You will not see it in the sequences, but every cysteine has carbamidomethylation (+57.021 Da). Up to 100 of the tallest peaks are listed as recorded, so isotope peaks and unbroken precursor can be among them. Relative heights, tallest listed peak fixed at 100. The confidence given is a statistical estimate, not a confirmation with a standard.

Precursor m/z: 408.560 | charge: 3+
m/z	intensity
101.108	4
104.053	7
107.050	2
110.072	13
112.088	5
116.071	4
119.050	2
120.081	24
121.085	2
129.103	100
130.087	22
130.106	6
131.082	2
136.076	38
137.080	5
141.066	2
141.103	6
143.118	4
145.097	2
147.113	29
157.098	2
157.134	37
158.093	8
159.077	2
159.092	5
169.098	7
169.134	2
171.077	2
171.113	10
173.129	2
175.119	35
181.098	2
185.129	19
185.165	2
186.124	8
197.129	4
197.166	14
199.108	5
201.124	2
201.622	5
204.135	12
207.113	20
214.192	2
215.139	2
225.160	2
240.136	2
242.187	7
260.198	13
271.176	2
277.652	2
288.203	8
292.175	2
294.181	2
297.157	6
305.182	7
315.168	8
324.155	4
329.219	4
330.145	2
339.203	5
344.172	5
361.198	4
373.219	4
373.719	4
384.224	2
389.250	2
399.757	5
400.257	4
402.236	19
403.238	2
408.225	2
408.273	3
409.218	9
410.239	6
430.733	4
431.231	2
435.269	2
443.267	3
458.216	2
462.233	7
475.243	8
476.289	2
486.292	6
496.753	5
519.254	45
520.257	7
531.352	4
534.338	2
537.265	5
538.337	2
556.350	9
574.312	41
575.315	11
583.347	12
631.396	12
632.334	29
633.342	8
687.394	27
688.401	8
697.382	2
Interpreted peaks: y1 (147.113), y2 (204.135), y3 (305.182), y4 (402.236), y4(2+) (201.622), b2 (242.187), b3 (329.219), b4 (476.289), b7(2+) (361.198), y1-H2O (129.103), y1-NH3 (130.087), y2-H2O (186.124), y4-H2O (384.224), y7-H2O(2+) (315.168), b2-NH3 (225.160), a1 (101.108), a2 (214.192), imm(F) (120.081), imm(F)+i (121.085), y1-H2O+i (130.106), y4+i (403.238)
Leading candidate: KISFTGSTPTGK (high, 99%)
Calculated mass: 1222.6558 Da; Share of listed intensity explained: 30%; Cleavages seen: 8 of 11; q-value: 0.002; Protein: aldehyde dehydrogenase (NAD(+)) (NCU09648, Q7S275)

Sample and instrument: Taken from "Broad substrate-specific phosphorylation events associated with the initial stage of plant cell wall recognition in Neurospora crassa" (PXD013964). The biological material was derived from Neurospora crassa. Cleaved with trypsin. Instrument of acquisition: Q Exactive.